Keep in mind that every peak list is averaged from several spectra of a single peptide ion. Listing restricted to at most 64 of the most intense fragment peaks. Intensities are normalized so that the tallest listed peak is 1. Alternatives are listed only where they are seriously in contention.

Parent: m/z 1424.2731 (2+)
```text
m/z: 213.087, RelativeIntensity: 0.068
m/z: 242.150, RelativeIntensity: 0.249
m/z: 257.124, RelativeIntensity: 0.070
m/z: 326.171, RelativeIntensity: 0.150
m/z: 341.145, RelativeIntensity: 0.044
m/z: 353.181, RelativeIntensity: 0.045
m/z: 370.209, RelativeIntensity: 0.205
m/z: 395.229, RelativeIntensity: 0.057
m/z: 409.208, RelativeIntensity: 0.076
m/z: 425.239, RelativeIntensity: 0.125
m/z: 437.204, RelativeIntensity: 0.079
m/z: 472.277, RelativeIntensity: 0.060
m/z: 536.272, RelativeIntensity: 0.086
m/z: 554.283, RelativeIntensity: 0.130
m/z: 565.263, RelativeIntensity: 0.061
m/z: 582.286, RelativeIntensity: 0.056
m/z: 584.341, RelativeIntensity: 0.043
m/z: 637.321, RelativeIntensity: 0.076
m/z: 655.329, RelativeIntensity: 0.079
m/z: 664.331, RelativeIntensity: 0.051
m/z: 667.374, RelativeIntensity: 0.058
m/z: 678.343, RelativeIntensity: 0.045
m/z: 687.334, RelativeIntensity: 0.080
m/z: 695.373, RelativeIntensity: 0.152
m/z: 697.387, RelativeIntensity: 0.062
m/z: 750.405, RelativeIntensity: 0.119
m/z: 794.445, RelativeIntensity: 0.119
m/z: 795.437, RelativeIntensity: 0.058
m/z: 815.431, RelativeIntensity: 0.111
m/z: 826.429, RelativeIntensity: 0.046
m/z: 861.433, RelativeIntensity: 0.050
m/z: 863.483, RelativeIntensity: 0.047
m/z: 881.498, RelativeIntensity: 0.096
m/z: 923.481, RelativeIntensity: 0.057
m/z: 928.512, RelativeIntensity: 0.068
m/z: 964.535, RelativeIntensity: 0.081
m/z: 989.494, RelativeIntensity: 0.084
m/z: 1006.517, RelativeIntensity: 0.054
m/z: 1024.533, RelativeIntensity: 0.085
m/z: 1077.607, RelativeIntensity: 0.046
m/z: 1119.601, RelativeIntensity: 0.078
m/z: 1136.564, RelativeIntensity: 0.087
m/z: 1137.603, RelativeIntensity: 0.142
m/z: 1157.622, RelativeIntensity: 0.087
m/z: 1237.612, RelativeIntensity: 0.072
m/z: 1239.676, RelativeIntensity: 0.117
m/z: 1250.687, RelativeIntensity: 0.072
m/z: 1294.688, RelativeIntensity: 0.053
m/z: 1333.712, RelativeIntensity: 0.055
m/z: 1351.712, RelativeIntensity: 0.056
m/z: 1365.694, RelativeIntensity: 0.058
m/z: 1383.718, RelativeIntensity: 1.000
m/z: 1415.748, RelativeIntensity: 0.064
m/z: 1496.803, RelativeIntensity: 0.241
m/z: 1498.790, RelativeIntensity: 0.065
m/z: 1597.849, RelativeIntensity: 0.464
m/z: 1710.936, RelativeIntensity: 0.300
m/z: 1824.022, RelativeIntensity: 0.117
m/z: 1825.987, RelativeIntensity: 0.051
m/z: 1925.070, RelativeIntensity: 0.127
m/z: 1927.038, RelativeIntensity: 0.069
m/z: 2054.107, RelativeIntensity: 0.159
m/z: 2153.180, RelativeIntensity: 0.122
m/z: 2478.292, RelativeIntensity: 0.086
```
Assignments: y11 = 1383.718, y13 = 1597.849, y14 = 1710.936, b2 = 242.150, y12 = 1496.803, b3 = 370.209, y17 = 2054.107, b6 = 695.373, internal PDI = 326.171, b10 = 1137.603, internal PDIVE = 554.283, y16 = 1925.070, internal PDIV = 425.239, y18 = 2153.180, b7 = 794.445, y21(2+) = 1239.676, y15 = 1824.022, y6 = 815.431, y9 = 1157.622, b9 = 1024.533, y5 = 687.334, internal PDIVET = 655.329, b10-H2O = 1119.601, b11 = 1250.687, internal QQ = 257.124, internal PD = 213.087, y7 = 928.512, parent-NH3(2+) = 1415.748, internal PETQLK = 697.387, b5-NH3 = 565.263, b7 isotope = 795.437, y11-H2O = 1365.694, a6 = 667.374, y3 = 395.229, b8 = 923.481, b5 = 582.286, b9-H2O = 1006.517, y22-H2O(2+) = 1294.688, b6-NH3 = 678.343, b3-NH3 = 353.181, internal QPD = 341.145
ID: LQQPDIVETLITLPETQLKEYFTK
Confidence in the match: 99%
Monoisotopic mass: 2846.5317 Da | Share of listed intensity explained: 78% | Backbone bonds with an ion: 16 of 23

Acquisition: Material from Escherichia coli was analysed. The peptide ions were fragmented by HCD.